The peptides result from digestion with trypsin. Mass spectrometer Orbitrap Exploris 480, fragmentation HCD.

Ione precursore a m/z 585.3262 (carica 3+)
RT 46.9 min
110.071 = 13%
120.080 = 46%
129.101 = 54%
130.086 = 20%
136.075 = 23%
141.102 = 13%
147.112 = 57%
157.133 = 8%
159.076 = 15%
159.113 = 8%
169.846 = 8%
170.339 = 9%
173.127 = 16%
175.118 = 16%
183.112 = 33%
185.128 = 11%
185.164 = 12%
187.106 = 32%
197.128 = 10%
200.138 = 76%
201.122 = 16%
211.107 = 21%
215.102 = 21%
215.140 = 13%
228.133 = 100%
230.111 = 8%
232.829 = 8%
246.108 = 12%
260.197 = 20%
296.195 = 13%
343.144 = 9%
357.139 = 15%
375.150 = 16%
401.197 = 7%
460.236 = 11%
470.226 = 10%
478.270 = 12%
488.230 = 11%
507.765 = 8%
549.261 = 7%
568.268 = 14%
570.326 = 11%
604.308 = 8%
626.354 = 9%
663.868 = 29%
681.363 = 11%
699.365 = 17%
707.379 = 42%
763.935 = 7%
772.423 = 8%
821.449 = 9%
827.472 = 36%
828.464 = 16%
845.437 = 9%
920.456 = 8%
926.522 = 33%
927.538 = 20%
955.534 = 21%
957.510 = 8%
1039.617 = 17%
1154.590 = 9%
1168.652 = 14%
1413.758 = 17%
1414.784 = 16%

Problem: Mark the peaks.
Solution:
ion	m/z
imm. F	120.080
y1-H2O	129.101
y1-NH3	130.086
imm. Y	136.075
y1	147.112
internal GT	159.076
internal IS-CO	173.127
internal IS-H2O	183.112
a2	200.138
internal IS	201.122
b2-NH3	211.107
b2	228.133
internal SGT	246.108
y2	260.197
internal SGTE	375.150
y4	570.326
y10-H2O 2+	626.354
y11 2+	663.868
y5-H2O	681.363
y5	699.365
y12 2+	707.379
y13 2+	763.935
y6	827.472
y7	926.522
y8	1039.617
y9	1168.652
y12	1413.758

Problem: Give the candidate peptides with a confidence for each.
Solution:
1. INISGTEIVKEYFLK 99%

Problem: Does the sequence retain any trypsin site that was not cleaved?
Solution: The number of missed sites is 1: after K10.

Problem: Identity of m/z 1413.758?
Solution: The ion y12 gives the peak at m/z 1413.758; it corresponds to the last 12 residues (SGTEIVKEYFLK), charge 1+.

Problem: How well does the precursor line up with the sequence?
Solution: Computed m/z 585.3293, giving -5.4 ppm error.

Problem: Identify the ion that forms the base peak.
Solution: m/z 228.133 represents b2, namely the first 2 residues (IN), charge 1+.